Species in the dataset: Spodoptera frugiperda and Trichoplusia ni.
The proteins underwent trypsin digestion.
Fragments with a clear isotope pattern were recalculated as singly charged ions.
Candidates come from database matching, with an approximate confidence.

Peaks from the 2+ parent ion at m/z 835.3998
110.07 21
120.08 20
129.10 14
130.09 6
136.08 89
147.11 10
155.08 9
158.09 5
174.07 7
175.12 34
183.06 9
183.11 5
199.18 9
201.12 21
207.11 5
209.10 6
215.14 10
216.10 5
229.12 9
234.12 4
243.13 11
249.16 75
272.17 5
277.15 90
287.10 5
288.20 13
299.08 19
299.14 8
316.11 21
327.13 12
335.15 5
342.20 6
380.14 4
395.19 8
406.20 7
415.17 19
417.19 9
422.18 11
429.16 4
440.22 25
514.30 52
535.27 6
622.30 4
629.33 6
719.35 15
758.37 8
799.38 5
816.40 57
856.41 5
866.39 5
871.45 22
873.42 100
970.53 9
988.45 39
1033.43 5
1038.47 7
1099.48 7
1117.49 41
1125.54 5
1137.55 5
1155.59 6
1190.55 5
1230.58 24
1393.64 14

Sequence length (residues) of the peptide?
A total of 14 residues.

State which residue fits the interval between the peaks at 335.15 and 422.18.
Observed difference: 87.03. Matching residue: serine (S). Residue mass: 87.03.

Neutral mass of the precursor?
The neutral mass is 1668.785 Da, from (m/z − 1.00728) × 2.

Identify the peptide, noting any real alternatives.
LYYLEDGPPSLSC[Carbamidomethyl]R
Estimated confidence: 99%

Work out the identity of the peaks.
y1 at 175.12, y2 at 335.15, y3 at 422.18, y4 at 535.27, y5 at 622.30, y6 at 719.35, y7 at 816.40, y8 at 873.42, y9 at 988.45, y10 at 1117.49, y11 at 1230.58, y12 at 1393.64, b2 at 277.15, b3 at 440.22, y1-NH3 at 158.09, y7-NH3 at 799.38, y8-NH3 at 856.41, y10-H2O at 1099.48, a2 at 249.16, int. GP at 155.08, int. SL-H2O at 183.11, int. SL at 201.12, int. LE-CO at 215.14, int. LE at 243.13, int. YY-CO at 299.14, int. YY at 327.13, int. YLE at 406.20, imm. Y at 136.08

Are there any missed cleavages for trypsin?
Missed cleavages: none.

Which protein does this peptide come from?
Glutathione S-transferase 1-1 (LOC118269853, A0A9R0ELC0, Spodoptera frugiperda), residues 5 to 18; the same sequence is also encoded elsewhere (other genes: 3).

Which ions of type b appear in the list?
b2 and b3.

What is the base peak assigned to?
m/z 873.42 is due to y8, that is, the last 8 residues (GPPSLSCR), charge 1+.